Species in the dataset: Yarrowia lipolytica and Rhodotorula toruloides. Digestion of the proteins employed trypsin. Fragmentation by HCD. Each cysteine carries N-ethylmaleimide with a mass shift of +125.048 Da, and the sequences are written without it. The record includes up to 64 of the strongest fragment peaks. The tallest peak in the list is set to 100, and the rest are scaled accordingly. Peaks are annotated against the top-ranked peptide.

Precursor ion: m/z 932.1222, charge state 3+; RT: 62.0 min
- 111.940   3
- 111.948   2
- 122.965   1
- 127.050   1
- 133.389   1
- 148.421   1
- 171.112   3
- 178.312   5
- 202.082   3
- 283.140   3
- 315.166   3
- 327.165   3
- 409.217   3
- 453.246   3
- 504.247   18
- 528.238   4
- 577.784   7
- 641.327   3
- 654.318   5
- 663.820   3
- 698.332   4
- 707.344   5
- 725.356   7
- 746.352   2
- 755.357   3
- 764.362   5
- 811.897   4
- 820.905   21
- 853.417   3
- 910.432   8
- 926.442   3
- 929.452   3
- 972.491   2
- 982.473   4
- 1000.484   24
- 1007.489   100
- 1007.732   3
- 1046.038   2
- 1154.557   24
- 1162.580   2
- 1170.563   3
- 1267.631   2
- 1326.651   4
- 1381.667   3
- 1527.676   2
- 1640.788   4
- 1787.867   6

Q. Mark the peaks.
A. y3 +FSR = 409.217, y6 +SSA = 654.318, y7 +A = 725.356, y8 +Q = 853.417, y9 +G = 910.432, y10 +P = 1007.489, y10++ = 504.247, y11 +F = 1154.557, y11++ = 577.784, y12 +L = 1267.631, y13 +N = 1381.667, b2 +AV = 171.112, b9 = 929.452, b10 +A = 1000.484, b13 +PTQ = 1326.651, b13++ = 663.820, b14++ +S = 707.344, b15++ +N = 764.362, b16 +L = 1640.788, b16++ = 820.905, b17 +F = 1787.867, b5-H2O = 453.246, b10-H2O = 982.473, b14-H2O++ = 698.332, b15-H2O++ = 755.357, b16-H2O++ = 811.897, a10 = 972.491, prec-NH3+++ = 926.442, SN internal = 202.082, PGQ internal = 283.140, SNL internal = 315.166, PTQ internal = 327.165, PTQSN internal = 528.238, PTQSNL internal = 641.327

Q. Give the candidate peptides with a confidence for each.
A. {"AVQTAFSHSAPTQSNLFPGQASSAFSR": "99%"}

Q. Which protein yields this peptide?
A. RNA polymerase II degradation factor 1 (Rt10032_c02g1048, A0A511K9K8, Rhodotorula toruloides), residues 558 to 584 (shared; other genes: 1).

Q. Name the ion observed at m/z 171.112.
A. What appears at m/z 171.112 is b2, namely the first 2 residues (AV), charge 1+.

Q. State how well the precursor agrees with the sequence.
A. The calculated m/z comes out at 932.1230, for an error of -0.8 ppm.

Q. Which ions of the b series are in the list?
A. b2, b9, b10, b13, b14, b15, b16 and b17.